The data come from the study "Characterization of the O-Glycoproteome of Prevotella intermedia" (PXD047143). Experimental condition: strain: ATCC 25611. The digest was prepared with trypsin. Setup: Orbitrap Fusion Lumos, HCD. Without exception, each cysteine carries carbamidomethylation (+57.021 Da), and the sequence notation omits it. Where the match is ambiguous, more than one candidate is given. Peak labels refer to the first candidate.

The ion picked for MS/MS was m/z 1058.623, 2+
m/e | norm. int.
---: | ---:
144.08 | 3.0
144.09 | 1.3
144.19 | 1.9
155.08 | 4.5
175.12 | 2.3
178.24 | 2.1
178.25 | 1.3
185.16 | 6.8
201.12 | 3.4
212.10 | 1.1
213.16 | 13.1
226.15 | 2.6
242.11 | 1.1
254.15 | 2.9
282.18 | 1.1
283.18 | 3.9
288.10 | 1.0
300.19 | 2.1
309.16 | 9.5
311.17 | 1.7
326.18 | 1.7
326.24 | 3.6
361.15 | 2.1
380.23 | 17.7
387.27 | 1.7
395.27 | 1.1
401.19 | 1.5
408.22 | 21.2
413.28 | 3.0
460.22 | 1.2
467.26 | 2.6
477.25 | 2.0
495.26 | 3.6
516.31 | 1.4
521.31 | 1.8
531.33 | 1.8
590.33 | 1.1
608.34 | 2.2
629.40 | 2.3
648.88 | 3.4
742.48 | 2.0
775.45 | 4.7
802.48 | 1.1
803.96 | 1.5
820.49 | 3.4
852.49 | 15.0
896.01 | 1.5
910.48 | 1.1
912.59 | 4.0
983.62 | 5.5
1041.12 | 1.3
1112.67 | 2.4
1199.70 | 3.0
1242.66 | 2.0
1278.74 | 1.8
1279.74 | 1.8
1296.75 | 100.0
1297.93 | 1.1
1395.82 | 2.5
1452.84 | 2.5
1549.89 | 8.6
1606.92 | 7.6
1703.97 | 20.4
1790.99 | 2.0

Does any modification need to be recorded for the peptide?
No, there is none to report.

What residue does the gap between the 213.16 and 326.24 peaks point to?
The spacing comes out at 113.08. That corresponds to leucine or isoleucine (L/I), residue mass 113.08.

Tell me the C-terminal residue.
R, arginine.

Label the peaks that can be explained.
- 155.08: int PG
- 175.12: y1
- 185.16: a2
- 201.12: int LS
- 212.10: int GPG
- 213.16: b2
- 242.11: int SPG
- 254.15: int PGV
- 282.18: int VLS-18
- 300.19: int VLS
- 309.16: int PGPG
- 311.17: int GPGV
- 326.24: b3
- 387.27: y3
- 395.27: b4-18
- 408.22: int PGPGV
- 413.28: b4
- 516.31: y4
- 629.40: y5
- 648.88: y12(2+)
- 742.48: y6
- 775.45: y15(2+)
- 802.48: b9-18
- 803.96: y16(2+)
- 820.49: b9
- 852.49: y17(2+)
- 896.01: y18(2+)
- 912.59: y8
- 983.62: y9
- 1112.67: y10
- 1199.70: y11
- 1278.74: y12-18
- 1279.74: y12-18+i
- 1296.75: y12
- 1395.82: y13
- 1452.84: y14
- 1549.89: y15
- 1606.92: y16
- 1703.97: y17
- 1790.99: y18

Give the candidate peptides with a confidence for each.
  IVLSPGPGVPSEAGLLLEVIR (99%)

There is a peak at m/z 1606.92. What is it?
m/z 1606.92 is assigned as y16, that is, the last 16 residues (GPGVPSEAGLLLEVIR), charge 1+.

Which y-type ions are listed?
y1, y3, y4, y5, y6, y8, y9, y10, y11, y12, y13, y14, y15, y16, y17 and y18.

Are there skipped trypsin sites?
The peptide contains none.